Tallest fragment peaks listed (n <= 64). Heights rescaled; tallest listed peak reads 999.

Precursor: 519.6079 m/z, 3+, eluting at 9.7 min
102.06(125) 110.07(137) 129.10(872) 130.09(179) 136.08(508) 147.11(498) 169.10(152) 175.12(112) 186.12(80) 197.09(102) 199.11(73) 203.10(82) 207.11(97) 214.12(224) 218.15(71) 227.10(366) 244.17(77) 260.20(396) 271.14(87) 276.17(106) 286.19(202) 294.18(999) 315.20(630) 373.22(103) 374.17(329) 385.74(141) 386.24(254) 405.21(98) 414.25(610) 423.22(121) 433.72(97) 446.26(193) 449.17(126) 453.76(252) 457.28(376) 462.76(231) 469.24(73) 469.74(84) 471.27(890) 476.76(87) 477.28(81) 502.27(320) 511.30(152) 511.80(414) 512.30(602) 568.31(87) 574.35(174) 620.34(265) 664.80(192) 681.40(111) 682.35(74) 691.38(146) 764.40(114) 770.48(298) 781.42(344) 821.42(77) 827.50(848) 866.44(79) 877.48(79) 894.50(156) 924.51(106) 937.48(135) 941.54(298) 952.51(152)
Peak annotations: 102.06 = immonium E, 110.07 = immonium H, 129.10 = y1-H2O, 130.09 = y1-NH3, 136.08 = immonium Y, 147.11 = y1, 218.15 = y2, 315.20 = y3, 386.24 = y4, 433.72 = b8++, 457.28 = y5, 469.24 = b9++, 469.74 = b9++ M+1, 620.34 = y6, 691.38 = y7, 866.44 = b8, 937.48 = b9
Proposed sequence: AKAHTVEEAYAAPAK
Confidence: 99%
Molecular formula: C69H109N19O22
Calculated mass: 1555.7995 Da
Precursor mass error: +1.5 ppm
Explained intensity: 29%
Bond coverage: 7 of 14
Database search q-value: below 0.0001
Source protein: Type I restriction enzyme endonuclease subunit (Amuc_1913, B2UNL0)

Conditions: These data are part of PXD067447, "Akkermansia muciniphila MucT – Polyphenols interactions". Derived from Akkermansia muciniphila ATCC BAA-835. Experimental condition: strain: MucT (ATCC BAA-835); material: cells; medium: basal medium; treatment: vehicle control; time: 12 h. The digesting enzyme was trypsin. The spectra come from Orbitrap Exploris 480, and fragmentation was by HCD.